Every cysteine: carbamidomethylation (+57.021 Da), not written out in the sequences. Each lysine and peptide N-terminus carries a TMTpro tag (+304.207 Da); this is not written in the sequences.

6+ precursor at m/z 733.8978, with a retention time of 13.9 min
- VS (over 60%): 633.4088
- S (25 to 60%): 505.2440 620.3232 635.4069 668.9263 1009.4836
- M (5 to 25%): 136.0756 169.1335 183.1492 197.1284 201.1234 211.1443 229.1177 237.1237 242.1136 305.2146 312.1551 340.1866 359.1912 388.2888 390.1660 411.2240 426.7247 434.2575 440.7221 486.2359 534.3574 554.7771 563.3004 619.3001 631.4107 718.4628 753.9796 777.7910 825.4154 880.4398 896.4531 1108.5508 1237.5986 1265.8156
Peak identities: imm Y (136.0756) | internal-VP-CO (169.1335) | internal-PL-CO (183.1492) | internal-VP (197.1284) | internal-VT (201.1234) | internal-PL (211.1443) | internal-EV (229.1177) | internal-PGS (242.1136) | tag ion (305.2146) | internal-PLE (340.1866) | internal-PYE (390.1660) | internal-PLEA (411.2240) | b_1 (434.2575) | internal-PGSPF (486.2359) | y_4^2+ (534.3574) | b_2 (563.3004) | b_3 (620.3232) | internal-PTK (631.4107) | y_6^2+ (633.4088) | y_3 (635.4069) | y_7^2+ (668.9263) | y_8^2+ (718.4628) | y_9^2+ (753.9796) | y_17^3+ (777.7910) | b_5 (880.4398) | b_6 (1009.4836) | b_7 (1108.5508) | b_8 (1237.5986) | y_6 (1265.8156)
Peptide: EEGPYEVEVTYDGVPVPGSPFPLEAVAPTKPSK, 0.90
PTMs: only the fixed ones | Mass error: -1.7 ppm | Backbone bonds with an ion: 14 of 32 | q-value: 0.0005 | Source protein: Filamin-A (FLNA, P21333) | Taxon: Homo sapiens | Precursor neutral mass: 4397.343 Da | Stretches of unproven order: P4-Y5, V9-V16, P17-E24, P28-T29, P31-K33

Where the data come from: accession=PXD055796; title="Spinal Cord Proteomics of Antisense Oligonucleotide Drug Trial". The biological source of the sample is Homo sapiens. Sample conditions: run type: fraction series; material: spinal cord tissue; extract: high-pH reversed-phase peptide fraction; fraction: 86. Protease: trypsin. Tandem mass spectra were obtained on Orbitrap Astral by means of HCD fragmentation.